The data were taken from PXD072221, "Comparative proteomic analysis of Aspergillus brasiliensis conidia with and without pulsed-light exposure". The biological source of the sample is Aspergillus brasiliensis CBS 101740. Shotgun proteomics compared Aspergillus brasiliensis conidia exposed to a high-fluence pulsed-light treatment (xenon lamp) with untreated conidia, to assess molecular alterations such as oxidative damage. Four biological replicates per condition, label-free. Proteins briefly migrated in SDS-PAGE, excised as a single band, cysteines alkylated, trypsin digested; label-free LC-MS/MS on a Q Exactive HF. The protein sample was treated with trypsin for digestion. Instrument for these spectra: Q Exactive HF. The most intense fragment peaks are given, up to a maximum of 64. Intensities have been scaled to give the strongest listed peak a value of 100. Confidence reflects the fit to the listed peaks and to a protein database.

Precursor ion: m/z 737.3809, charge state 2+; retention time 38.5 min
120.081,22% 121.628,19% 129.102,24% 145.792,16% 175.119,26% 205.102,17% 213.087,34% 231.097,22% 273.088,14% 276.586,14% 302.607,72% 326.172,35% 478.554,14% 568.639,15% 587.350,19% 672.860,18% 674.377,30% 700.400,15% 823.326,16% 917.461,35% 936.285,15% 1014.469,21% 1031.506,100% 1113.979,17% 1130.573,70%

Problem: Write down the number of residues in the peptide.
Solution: Number of residues: 13.

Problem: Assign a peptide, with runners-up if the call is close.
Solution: ETIVNNESGEIIR
Posterior probability: 0.99

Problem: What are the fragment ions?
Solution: 175.119 (y(1)), 213.087 (b(2)-18), 231.097 (b(2)), 326.172 (b(3)-18), 587.350 (y(5)), 672.860 (y(12)(2+)), 674.377 (y(6)), 917.461 (y(8)), 1014.469 (y(9)-17), 1031.506 (y(9)), 1130.573 (y(10))

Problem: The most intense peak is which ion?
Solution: For m/z 1031.506, the assignment is y(9): the last 9 residues (NNESGEIIR), charge 1+.

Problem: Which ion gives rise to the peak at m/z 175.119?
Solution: mz=175.119; ion=y(1); description=the last residue (R), charge 1+

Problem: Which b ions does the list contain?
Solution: b2.